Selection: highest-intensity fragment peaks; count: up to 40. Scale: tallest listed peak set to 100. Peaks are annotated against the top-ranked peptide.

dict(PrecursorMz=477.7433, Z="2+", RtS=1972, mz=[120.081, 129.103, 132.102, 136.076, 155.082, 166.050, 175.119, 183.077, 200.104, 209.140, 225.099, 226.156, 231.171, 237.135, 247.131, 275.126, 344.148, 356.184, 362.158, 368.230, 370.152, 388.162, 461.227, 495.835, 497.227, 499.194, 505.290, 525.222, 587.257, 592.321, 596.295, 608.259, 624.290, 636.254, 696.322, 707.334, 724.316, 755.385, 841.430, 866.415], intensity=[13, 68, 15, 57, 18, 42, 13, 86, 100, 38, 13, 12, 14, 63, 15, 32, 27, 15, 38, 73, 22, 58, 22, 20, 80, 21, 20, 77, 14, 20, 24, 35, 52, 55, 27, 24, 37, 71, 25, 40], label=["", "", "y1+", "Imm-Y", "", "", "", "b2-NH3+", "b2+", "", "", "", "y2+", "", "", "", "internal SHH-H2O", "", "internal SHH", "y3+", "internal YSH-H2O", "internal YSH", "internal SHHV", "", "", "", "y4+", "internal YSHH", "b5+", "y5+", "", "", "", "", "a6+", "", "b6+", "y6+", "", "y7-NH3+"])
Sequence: AQYSHHVI (prob. 99%)
Elemental formula: C43H63N13O12; Theoretical neutral mass: 953.4719 Da; Precursor mass error: +0.1 ppm; Backbone bonds with an ion: 6 of 7

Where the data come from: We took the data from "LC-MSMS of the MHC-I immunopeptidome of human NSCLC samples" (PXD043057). Sample origin: Homo sapiens. Sample details: material: lung tumor tissue; clinical group: non-small cell lung carcinoma; extract: MHC class I immunoprecipitation (W6/32), eluted peptides. The peptides were analyzed without enzymatic digestion. Tandem mass spectra were obtained on orbitrap.